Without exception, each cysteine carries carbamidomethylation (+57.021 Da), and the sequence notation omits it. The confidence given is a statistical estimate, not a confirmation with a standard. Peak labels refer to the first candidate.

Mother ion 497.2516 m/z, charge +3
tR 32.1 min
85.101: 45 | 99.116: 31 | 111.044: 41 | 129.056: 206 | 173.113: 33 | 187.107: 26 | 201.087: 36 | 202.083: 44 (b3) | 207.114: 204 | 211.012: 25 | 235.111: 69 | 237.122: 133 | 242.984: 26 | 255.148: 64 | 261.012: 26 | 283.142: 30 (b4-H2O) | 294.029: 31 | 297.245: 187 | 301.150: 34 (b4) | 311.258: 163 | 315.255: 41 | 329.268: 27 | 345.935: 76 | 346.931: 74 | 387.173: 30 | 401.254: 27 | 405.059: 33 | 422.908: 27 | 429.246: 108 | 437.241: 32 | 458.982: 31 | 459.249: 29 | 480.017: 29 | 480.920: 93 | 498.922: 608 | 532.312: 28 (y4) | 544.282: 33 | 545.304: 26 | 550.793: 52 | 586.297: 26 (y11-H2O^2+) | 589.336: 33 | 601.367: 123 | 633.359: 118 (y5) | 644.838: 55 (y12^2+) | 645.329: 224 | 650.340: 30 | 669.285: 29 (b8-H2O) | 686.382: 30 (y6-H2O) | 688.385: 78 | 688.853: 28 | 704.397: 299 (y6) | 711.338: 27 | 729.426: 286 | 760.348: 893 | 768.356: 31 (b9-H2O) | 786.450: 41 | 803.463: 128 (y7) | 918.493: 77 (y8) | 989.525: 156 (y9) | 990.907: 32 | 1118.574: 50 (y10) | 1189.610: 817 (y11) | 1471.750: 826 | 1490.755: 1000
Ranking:
1) GGSVAEADVATQEKK (firm)
PTMs: none | Elemental formula: C61H104N18O25 | Precursor mass error: -6.1 ppm | Share of listed intensity explained: 24% | Bonds covered: 9 of 14 | Observed mass: 1488.733 Da | Order not shown by the fragments: G1-S3, Q12-K15

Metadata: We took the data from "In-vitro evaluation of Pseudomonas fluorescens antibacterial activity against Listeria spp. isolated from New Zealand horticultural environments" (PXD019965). Taxonomy: Pseudomonas fluorescens. Cultures grown 24 h in BHI broth, pelleted; whole-cell lysates urea-denatured, cysteines alkylated with iodoacetamide, trypsin digested; nanoLC-MS/MS on TripleTOF 6600 with information-dependent acquisition, ProteinPilot search against UniProt P. fluorescens. Sample conditions: material: cells; medium: BHI broth; time: 24 h growth; extract: whole-cell lysate, tryptic digest. The proteins underwent trypsin digestion. For these measurements the instrument was TripleTOF 6600.